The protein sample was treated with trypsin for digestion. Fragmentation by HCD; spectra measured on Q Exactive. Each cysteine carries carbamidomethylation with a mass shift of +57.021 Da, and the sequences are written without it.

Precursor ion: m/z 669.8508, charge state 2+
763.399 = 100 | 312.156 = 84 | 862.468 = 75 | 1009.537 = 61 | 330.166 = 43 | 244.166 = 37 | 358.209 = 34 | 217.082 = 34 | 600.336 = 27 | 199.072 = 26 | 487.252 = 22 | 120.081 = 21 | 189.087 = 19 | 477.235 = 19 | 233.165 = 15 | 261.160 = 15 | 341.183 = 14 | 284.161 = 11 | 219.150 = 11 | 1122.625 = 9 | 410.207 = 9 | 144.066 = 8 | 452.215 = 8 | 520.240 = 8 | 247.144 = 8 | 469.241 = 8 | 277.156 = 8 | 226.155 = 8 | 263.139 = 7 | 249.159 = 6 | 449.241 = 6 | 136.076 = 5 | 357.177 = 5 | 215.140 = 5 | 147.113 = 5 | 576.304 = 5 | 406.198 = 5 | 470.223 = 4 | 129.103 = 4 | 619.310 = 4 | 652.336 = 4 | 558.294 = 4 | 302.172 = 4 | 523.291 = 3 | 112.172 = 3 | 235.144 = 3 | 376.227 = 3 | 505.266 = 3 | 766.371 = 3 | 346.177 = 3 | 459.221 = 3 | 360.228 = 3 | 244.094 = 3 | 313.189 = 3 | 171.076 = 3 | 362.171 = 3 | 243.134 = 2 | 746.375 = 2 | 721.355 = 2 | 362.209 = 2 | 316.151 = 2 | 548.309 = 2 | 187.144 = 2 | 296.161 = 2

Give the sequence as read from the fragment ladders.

At charge 2+, a precursor m/z of 669.8508 gives a neutral mass of 1337.687 Da.

y series, read from the C-terminus, starting from water plus a proton (19.018):
y1 147.113: +128.095 = K
y2 244.166: +97.053 = P
y3 358.209: +114.043 = N
y4 487.252: +129.043 = E
y5 600.336: +113.084 = L/I
y6 763.399: +163.063 = Y
y7 862.468: +99.069 = V
y8 1009.537: +147.069 = F
y9 1122.625: +113.088 = L/I
Delta (MH+ - last y): 216.07 = possibly D + T, or E + S (order not shown)

b series, N-terminal residue first, counted from a proton (1.007):
b2 217.082: +216.075 = possibly D + T, or E + S (order not shown)
b3 330.166: +113.084 = L/I
b4 477.235: +147.069 = F
b5 576.304: +99.069 = V

These steps get as far as <216.075>LFVYLENPK, leaving the gaps open. L is written for L/I.

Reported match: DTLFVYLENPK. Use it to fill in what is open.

DT weighs 216.075, for the gap of 216.075.
Peptide mass: 1337.687 Da (calculated).

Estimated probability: 0.99
Fragment assignments: y6 763.399, b3-H2O 312.156, y7 862.468, y8 1009.537, b3 330.166, y2 244.166, y3 358.209, b2 217.082, y5 600.336, b2-H2O 199.072, y4 487.252, immonium F 120.081, a2 189.087, b4 477.235, internal LF-CO 233.165, internal LF 261.160, y3-NH3 341.183, internal FV-CO 219.150, y9 1122.625, internal FVY 410.207, internal YLEN 520.240, internal FV 247.144, y4-H2O 469.241, internal YL 277.156, y2-H2O 226.155, internal VY 263.139, internal YL-CO 249.159, a4 449.241, immonium Y 136.076, internal LEN 357.177, internal TL 215.140, y1 147.113, b5 576.304, internal YLE 406.198, y4-NH3 470.223, y1-H2O 129.103, b5-H2O 558.294, a3 302.172, internal LFVY 523.291, internal VY-CO 235.144, internal VYL 376.227, internal VYLE 505.266, b4-H2O 459.221, internal LFV 360.228, internal EN 244.094, internal LE 243.134, y6-NH3 746.375, b6-H2O 721.355, internal TLF 362.209, a5 548.309, internal TL-CO 187.144